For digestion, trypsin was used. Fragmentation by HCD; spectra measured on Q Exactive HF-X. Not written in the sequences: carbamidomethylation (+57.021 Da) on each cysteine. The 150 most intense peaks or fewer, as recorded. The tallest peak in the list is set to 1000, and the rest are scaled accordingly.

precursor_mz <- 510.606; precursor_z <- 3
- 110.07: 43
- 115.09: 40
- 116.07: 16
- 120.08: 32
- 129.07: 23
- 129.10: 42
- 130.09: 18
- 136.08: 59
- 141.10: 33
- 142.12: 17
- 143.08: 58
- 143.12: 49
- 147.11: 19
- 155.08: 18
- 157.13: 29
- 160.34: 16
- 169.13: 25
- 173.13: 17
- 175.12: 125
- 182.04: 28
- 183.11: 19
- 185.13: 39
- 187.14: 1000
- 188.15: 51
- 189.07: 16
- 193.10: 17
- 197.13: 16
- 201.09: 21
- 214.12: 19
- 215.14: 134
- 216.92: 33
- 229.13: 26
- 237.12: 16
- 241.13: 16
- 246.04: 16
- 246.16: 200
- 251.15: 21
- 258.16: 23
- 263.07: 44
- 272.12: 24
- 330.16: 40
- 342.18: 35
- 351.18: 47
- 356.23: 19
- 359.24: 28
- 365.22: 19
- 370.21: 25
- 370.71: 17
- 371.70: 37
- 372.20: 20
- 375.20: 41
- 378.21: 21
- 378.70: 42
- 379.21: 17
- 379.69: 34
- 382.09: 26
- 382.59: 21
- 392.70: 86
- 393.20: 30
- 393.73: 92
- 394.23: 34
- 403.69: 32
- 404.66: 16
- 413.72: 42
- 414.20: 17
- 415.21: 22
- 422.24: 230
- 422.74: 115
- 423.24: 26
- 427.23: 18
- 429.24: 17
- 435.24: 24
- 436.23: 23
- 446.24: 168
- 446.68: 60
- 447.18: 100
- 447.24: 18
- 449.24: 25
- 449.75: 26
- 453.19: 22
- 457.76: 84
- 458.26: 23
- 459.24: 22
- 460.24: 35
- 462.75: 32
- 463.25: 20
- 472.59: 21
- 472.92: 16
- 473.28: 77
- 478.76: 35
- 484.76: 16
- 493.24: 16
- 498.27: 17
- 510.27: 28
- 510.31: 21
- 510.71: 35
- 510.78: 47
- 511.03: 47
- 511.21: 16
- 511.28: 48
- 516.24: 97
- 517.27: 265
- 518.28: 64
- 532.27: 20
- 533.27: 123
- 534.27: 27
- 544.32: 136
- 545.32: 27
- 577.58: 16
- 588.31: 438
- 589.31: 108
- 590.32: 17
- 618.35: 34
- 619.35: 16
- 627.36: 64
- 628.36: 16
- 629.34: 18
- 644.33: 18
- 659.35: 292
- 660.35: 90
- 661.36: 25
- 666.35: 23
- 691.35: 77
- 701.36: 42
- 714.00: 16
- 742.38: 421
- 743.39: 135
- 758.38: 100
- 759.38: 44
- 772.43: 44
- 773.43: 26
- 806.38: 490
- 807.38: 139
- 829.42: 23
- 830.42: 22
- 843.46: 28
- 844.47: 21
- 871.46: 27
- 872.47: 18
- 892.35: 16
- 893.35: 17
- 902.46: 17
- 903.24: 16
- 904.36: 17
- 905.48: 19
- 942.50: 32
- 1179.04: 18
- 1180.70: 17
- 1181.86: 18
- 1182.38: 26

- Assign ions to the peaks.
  {"175.12": "y1", "246.16": "y2", "375.20": "y3", "446.24": "y4", "517.27": "y5", "588.31": "y6", "659.35": "y7", "772.43": "y8", "258.16": "b2", "516.24": "b4", "758.38": "b5", "379.69": "b5 2+", "871.46": "b6", "436.23": "b6 2+", "942.50": "b7", "229.13": "y2-NH3", "378.21": "y8-NH3 2+", "241.13": "b2-NH3", "427.23": "b6-H2O 2+", "462.75": "b7-H2O 2+", "498.27": "b8-H2O 2+", "843.46": "a6", "214.12": "int(AAA)", "272.12": "int(AAE)", "447.24": "y4 M+1", "463.25": "b7-H2O 2+ M+1", "518.28": "y5 M+1", "589.31": "y6 M+1", "590.32": "y6 M+2", "660.35": "y7 M+1", "661.36": "y7 M+2", "759.38": "b5 M+1", "773.43": "y8 M+1", "844.47": "a6 M+1", "872.47": "b6 M+1"}

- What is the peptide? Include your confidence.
  * TREEK[+114.0429]LAAAAEAR - confident, 99%
Probable co-eluting peptide: TIDM[+15.9949]ANIAR, 2+, precursor 510.76. Ions: b2 215.14, b3 330.16, y3 359.24, y4 473.28, y5 544.32, y6 691.35, y7 806.38